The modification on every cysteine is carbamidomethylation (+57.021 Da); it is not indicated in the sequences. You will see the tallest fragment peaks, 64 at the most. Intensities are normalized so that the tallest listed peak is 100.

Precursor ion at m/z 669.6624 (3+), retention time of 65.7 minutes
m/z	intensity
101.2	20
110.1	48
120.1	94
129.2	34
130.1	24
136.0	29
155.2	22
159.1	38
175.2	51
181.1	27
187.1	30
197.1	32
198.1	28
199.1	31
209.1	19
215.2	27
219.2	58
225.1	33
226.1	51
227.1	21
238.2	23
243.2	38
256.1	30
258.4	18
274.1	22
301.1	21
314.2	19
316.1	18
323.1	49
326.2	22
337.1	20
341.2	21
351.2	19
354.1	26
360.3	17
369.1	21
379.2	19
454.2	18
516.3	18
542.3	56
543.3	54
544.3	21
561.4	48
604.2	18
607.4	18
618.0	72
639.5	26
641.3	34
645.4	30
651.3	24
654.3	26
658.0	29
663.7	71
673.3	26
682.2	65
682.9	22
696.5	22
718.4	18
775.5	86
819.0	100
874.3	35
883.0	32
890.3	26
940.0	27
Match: QNQSWEITLFDEQGRR
Posterior probability: 99%
Not ruled out: none close
Cleavages seen: 11 of 15
Neutral mass: 2005.965 Da
Peak labels: 819.0 [y13(2+)], 120.1 [immonium F], 775.5 [y12(2+)], 618.0 [y10(2+)], 663.7 [p-H2O(3+)], 682.2 [b11(2+) or y11(2+)], 175.2 [y1], 561.4 [y9(2+)], 243.2 [b2], 159.1 [immonium W], 883.0 [y14(2+)], 645.4 [y5], 215.2 [a2], 940.0 [y15(2+)], 354.1 [b3-NH3], 341.2 [y8(3+)], 101.2 [a1], 454.2 [y7(2+)], 516.3 [y4]

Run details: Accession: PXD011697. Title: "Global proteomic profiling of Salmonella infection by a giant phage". Sample species: Salmonella phage SPN3US. Sample details: material: cells; medium: M9CA medium with glucose. The digest was prepared with trypsin. Recorded on Orbitrap Fusion Lumos. The fragment scans are low resolution (about ±0.5 m/z).